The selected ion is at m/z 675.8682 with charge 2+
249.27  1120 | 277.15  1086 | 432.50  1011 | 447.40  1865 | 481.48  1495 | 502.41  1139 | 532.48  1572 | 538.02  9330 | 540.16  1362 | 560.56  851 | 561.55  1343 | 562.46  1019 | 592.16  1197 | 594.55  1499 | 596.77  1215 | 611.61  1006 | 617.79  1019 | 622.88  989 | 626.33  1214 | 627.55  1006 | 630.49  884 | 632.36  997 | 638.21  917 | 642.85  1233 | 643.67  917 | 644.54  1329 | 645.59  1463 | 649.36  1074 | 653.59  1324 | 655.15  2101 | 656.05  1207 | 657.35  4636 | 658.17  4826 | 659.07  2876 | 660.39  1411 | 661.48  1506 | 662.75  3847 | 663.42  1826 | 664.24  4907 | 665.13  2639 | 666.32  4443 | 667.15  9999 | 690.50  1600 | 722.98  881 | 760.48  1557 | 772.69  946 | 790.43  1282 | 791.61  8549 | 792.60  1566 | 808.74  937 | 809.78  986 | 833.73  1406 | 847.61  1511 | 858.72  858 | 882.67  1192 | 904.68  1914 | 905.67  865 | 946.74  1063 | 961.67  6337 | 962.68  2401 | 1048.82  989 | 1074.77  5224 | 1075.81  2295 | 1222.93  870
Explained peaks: 667.15 (parent-H2O++), 538.02 (y(9)++), 791.61 (y(6)), 961.67 (y(8)), 1074.77 (y(9)), 962.68 (y(8) isotope), 1075.81 (y(9) isotope), 904.68 (y(7)), 447.40 (b(4)), 690.50 (y(5)), 532.48 (a(5)), 792.60 (y(6) isotope), 661.48 (b(6)), 481.48 (y(8)++), 561.55 (y(4)), 249.27 (a(2)), 432.50 (y(3)), 1048.82 (b(9)), 905.67 (y(7) isotope), 560.56 (b(5))
Interpretation: YILGITEEERK (confidence 0.99)
PTMs: none
Precursor error: +2.0 ppm
Matched intensity: 46%
Bonds covered: 8 of 10
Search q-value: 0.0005
Precursor neutral mass: 1349.722 Da

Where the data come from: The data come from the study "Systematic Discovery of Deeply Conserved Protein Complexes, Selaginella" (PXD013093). In terms of species, the sample is from Selaginella moellendorffii. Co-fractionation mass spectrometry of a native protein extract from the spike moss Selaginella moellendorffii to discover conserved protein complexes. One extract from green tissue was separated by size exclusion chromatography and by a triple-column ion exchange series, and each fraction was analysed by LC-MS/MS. Experimental condition: run type: fraction series; material: green tissue; extract: native protein extract, size exclusion chromatography; fraction: SEC fraction 23. The sample was digested using trypsin. The peptides were measured on Orbitrap Fusion Lumos. Expect fragment mass errors of up to 0.5 m/z.